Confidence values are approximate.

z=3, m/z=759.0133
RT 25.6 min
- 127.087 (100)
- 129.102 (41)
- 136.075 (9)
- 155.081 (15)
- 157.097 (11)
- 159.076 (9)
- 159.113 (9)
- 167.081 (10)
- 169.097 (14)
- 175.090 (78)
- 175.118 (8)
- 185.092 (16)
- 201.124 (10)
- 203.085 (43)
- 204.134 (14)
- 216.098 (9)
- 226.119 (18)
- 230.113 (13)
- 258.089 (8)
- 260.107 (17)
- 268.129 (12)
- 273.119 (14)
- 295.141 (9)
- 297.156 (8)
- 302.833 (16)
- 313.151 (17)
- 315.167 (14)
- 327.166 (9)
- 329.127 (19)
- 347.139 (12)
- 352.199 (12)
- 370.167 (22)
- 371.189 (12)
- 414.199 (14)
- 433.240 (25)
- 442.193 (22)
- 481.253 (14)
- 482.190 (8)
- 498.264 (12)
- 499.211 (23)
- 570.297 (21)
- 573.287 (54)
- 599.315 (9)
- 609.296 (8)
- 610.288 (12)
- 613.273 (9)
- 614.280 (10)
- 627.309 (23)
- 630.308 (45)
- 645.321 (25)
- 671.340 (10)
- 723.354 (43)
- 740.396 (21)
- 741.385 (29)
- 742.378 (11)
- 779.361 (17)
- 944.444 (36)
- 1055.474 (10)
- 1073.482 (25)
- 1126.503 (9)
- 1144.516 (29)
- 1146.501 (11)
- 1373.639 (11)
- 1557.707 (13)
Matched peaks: {"y2": 204.13, "y4": 433.24, "y5": 570.30, "y6": 671.34, "y9": 944.44, "y10": 1073.48, "y11": 1144.52, "y13": 1373.64, "y15": 1557.71, "y15++": 779.36, "b2": 203.09, "b3": 260.11, "b4": 347.14, "y1-H2O": 129.10, "y3-NH3": 315.17, "y6-H2O++": 327.17, "y10-H2O": 1055.47, "y11-H2O": 1126.50, "b4-H2O": 329.13, "a2": 175.09, "TGN internal": 273.12, "PSTQ internal": 414.20, "PSTQAE internal": 614.28}
Likeliest peptide: AMGSVTGNPSTQAEGESTHTQGK
Conf.: high
Modifications: none
Elemental formula: C90H147N29O38S
Precursor error: -0.1 ppm
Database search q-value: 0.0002
Order not shown by the fragments: A1-M2, V5-N8, P9-S10, T11-Q12, G15-S17, T20-Q21, G22-K23

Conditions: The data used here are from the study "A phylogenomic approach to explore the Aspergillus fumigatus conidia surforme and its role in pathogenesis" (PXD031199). Experimental condition: material: conidial surface peptides (trypsin shaving); medium: potato dextrose agar. The protein sample was treated with trypsin for digestion. MS instrument: Q Exactive HF.